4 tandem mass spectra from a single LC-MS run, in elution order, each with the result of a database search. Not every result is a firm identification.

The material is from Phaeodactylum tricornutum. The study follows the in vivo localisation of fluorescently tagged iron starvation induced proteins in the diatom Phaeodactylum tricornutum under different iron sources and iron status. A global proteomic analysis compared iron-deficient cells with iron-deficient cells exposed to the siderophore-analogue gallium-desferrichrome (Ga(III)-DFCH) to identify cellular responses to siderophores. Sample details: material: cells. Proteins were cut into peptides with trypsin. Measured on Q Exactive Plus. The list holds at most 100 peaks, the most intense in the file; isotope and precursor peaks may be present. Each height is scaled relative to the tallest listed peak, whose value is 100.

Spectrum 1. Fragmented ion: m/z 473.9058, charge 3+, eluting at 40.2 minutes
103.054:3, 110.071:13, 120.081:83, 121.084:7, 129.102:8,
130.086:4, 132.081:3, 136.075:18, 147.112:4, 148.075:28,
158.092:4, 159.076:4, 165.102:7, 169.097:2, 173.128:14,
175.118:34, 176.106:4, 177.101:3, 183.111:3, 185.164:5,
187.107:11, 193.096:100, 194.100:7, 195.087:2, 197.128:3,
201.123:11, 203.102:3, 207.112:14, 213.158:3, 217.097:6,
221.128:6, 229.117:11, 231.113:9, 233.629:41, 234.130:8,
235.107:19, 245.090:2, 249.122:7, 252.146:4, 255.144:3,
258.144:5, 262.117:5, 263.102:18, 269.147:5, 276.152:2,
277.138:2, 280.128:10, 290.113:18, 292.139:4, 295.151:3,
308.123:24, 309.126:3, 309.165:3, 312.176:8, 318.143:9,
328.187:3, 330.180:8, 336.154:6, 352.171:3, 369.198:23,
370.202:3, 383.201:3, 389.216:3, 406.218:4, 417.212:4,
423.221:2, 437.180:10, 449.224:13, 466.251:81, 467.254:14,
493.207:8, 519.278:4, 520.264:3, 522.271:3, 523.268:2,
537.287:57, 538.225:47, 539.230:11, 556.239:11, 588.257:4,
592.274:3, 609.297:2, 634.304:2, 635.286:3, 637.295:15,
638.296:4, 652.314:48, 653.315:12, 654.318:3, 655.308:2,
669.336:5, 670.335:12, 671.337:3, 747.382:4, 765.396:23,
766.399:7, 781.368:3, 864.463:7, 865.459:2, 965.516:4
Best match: (cam)-YSFTVIDAPGHR [0.75]
Neutral mass: 1418.696 Da
Identified fragments:
m/z 110.071: H immonium
m/z 120.081: F immonium
m/z 121.084: F immonium M+1
m/z 136.075: Y immonium
m/z 158.092: y1-NH3
m/z 169.097: int(AP)
m/z 173.128: int(TV-CO)
m/z 175.118: y1
m/z 183.111: int(TV-H2O)
m/z 185.164: int(VI-CO)
m/z 193.096: a1
m/z 194.100: a1 M+1
m/z 195.087: int(GH)
m/z 201.123: int(TV)
m/z 207.112: int(SF-CO)
m/z 213.158: int(VI)
m/z 217.097: int(SF-H2O)
m/z 221.128: int(FT-CO)
m/z 229.117: int(ID)
m/z 231.113: int(FT-H2O)
m/z 233.629: y4++
m/z 234.130: y4++ M+1
m/z 235.107: int(SF)
m/z 249.122: int(FT)
m/z 269.147: y5++
m/z 280.128: a2
m/z 290.113: b2-H2O
m/z 292.139: int(PGH)
m/z 295.151: y2-NH3
m/z 308.123: b2
m/z 309.126: b2 M+1
m/z 312.176: y2
m/z 318.143: int(SFT-H2O)
m/z 328.187: int(VID)
m/z 336.154: int(SFT)
m/z 352.171: y3-NH3
m/z 369.198: y3
m/z 370.202: y3 M+1
m/z 383.201: y7++
m/z 437.180: b3-H2O
m/z 449.224: y4-NH3
m/z 466.251: y4
m/z 467.254: y4 M+1
m/z 520.264: y5-NH3
m/z 537.287: y5
m/z 538.225: b4-H2O
m/z 539.230: b4-H2O M+1
m/z 556.239: b4
m/z 634.304: y6-H2O
m/z 635.286: y6-NH3
m/z 637.295: b5-H2O
m/z 638.296: b5-H2O M+1
m/z 652.314: y6
m/z 653.315: y6 M+1
m/z 654.318: y6 M+2
m/z 655.308: b5
m/z 747.382: y7-H2O
m/z 765.396: y7
m/z 766.399: y7 M+1
m/z 864.463: y8
m/z 865.459: y8 M+1
m/z 965.516: y9

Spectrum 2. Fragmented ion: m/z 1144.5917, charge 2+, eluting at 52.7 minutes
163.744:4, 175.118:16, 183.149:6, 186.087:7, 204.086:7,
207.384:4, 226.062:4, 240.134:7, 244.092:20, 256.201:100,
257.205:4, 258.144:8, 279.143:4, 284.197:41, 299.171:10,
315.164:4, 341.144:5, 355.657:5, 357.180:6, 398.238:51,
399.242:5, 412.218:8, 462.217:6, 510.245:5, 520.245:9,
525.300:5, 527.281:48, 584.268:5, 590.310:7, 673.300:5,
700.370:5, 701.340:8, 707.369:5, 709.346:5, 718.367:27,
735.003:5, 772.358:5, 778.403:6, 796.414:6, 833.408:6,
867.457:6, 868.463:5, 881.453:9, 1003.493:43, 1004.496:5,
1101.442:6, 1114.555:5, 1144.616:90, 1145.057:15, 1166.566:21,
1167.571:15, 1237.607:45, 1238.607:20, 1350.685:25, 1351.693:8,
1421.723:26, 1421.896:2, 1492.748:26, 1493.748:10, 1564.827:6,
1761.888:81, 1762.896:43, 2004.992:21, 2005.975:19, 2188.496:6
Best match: (cam)-IINEPTAAAIAYGLDQKGEEK [0.70]
Neutral mass: 2287.169 Da
Identified fragments:
m/z 244.092: int(NE)
m/z 256.201: a2
m/z 257.205: a2 M+1
m/z 258.144: y2-H2O
m/z 284.197: b2
m/z 315.164: int(KGE)
m/z 341.144: int(NEP)
m/z 398.238: b3
m/z 399.242: b3 M+1
m/z 412.218: int(PTAAA)
m/z 462.217: y4
m/z 510.245: b4-NH3
m/z 525.300: int(PTAAAI)
m/z 527.281: b4
m/z 590.310: y5
m/z 700.370: y6-H2O
m/z 701.340: y6-NH3
m/z 707.369: b6-H2O
m/z 718.367: y6
m/z 778.403: b7-H2O
m/z 796.414: b7
m/z 833.408: y7
m/z 867.457: b8
m/z 868.463: b8 M+1
m/z 881.453: y17++
m/z 1003.493: y9
m/z 1004.496: y9 M+1
m/z 1166.566: y10
m/z 1167.571: y10 M+1
m/z 1237.607: y11
m/z 1238.607: y11 M+1
m/z 1350.685: y12
m/z 1351.693: y12 M+1
m/z 1421.723: y13
m/z 1492.748: y14
m/z 1493.748: y14 M+1
m/z 1761.888: y17
m/z 1762.896: y17 M+1
m/z 2004.992: y19

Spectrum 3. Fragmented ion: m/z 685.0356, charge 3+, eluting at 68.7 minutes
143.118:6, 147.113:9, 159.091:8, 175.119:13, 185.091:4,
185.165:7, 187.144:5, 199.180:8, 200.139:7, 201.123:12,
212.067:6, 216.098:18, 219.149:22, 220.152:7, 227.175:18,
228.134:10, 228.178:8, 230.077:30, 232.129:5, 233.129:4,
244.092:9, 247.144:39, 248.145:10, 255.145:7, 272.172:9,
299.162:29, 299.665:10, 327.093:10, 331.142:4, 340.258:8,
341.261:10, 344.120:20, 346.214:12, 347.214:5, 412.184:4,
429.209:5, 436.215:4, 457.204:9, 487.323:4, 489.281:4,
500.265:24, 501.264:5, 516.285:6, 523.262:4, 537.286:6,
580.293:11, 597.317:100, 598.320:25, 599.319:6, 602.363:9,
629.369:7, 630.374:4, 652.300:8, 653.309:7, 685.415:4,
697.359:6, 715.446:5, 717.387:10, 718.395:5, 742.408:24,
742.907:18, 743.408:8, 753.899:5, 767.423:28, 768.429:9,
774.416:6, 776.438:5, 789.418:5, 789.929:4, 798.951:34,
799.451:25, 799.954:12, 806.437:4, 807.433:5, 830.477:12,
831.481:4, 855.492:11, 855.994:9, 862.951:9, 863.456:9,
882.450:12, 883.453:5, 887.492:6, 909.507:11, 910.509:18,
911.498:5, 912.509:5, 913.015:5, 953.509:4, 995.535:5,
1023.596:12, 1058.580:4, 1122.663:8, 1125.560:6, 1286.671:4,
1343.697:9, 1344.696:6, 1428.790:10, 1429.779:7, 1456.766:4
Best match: DNNLLGK(me3)FNLDGIPPMPR [0.85]
Formula: C92H149N25O26S
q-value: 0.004
Taxon: Phaeodactylum tricornutum
Neutral mass: 2052.085 Da
Identified fragments:
m/z 175.119: y1
m/z 199.180: int(LL-CO)
m/z 200.139: int(NL-CO)
m/z 212.067: b2-H2O
m/z 227.175: int(LL)
m/z 228.134: int(NL)
m/z 230.077: b2
m/z 255.145: y2-NH3
m/z 272.172: y2
m/z 299.162: y5++
m/z 299.665: y5++ M+1
m/z 327.093: b3-NH3
m/z 344.120: b3
m/z 429.209: a4
m/z 457.204: b4
m/z 489.281: int(GK(me3)FN)
m/z 500.265: y4
m/z 501.264: y4 M+1
m/z 580.293: y5-NH3
m/z 597.317: y5
m/z 598.320: y5 M+1
m/z 599.319: y5 M+2
m/z 742.408: y13++
m/z 742.907: y13++ M+1
m/z 743.408: y13++ M+2
m/z 767.423: y7
m/z 768.429: y7 M+1
m/z 798.951: y14++
m/z 799.451: y14++ M+1
m/z 799.954: y14++ M+2
m/z 855.492: y15++
m/z 855.994: y15++ M+1
m/z 882.450: y8
m/z 883.453: y8 M+1
m/z 912.509: y16++
m/z 913.015: y16++ M+1
m/z 995.535: y9
m/z 1286.671: b11
m/z 1343.697: b12
m/z 1344.696: b12 M+1

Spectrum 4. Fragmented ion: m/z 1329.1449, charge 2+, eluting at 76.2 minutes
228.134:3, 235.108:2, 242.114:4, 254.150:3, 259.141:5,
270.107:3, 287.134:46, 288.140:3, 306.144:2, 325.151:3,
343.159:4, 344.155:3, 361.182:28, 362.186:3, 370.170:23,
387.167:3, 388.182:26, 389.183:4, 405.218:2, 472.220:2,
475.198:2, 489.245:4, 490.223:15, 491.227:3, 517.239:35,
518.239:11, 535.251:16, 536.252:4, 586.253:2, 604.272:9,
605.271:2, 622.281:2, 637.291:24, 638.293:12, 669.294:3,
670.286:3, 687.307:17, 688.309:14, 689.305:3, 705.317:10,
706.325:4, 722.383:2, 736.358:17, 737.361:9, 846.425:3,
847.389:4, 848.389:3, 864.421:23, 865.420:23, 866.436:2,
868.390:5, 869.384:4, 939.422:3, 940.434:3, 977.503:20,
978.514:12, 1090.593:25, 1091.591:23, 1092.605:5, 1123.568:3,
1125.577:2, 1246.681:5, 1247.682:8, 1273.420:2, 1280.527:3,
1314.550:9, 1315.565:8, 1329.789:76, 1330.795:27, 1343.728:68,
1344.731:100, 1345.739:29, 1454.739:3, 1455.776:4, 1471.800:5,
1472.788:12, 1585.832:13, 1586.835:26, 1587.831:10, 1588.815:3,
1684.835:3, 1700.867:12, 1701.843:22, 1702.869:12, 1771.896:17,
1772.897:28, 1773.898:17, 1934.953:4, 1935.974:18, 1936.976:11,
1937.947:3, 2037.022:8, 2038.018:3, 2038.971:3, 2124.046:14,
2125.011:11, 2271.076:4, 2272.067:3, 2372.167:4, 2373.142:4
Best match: (cam)-TQTFSTYADNQPGVLIQVFEGER [0.70]
Neutral mass: 2656.275 Da
Identified fragments:
m/z 228.134: int(QV)
m/z 235.108: int(FS)
m/z 254.150: int(PGV)
m/z 259.141: a2
m/z 270.107: b2-NH3
m/z 287.134: b2
m/z 288.140: b2 M+1
m/z 344.155: y3-NH3
m/z 361.182: y3
m/z 362.186: y3 M+1
m/z 370.170: b3-H2O
m/z 388.182: b3
m/z 389.183: b3 M+1
m/z 472.220: y4-H2O
m/z 490.223: y4
m/z 491.227: y4 M+1
m/z 517.239: b4-H2O
m/z 518.239: b4-H2O M+1
m/z 535.251: b4
m/z 536.252: b4 M+1
m/z 604.272: b5-H2O
m/z 605.271: b5-H2O M+1
m/z 622.281: b5
m/z 637.291: y5
m/z 638.293: y5 M+1
m/z 705.317: b6-H2O
m/z 706.325: b6-H2O M+1
m/z 736.358: y6
m/z 737.361: y6 M+1
m/z 847.389: y7-NH3
m/z 848.389: y7-NH3 M+1
m/z 864.421: y7
m/z 865.420: y7 M+1
m/z 868.390: b7-H2O
m/z 939.422: b8-H2O
m/z 977.503: y8
m/z 978.514: y8 M+1
m/z 1090.593: y9
m/z 1091.591: y9 M+1
m/z 1246.681: y11
m/z 1314.550: b11
m/z 1343.728: y12
m/z 1344.731: y12 M+1
m/z 1345.739: y12 M+2
m/z 1471.800: y13
m/z 1585.832: y14
m/z 1700.867: y15
m/z 1771.896: y16
m/z 1772.897: y16 M+1
m/z 1773.898: y16 M+2
m/z 1934.953: y17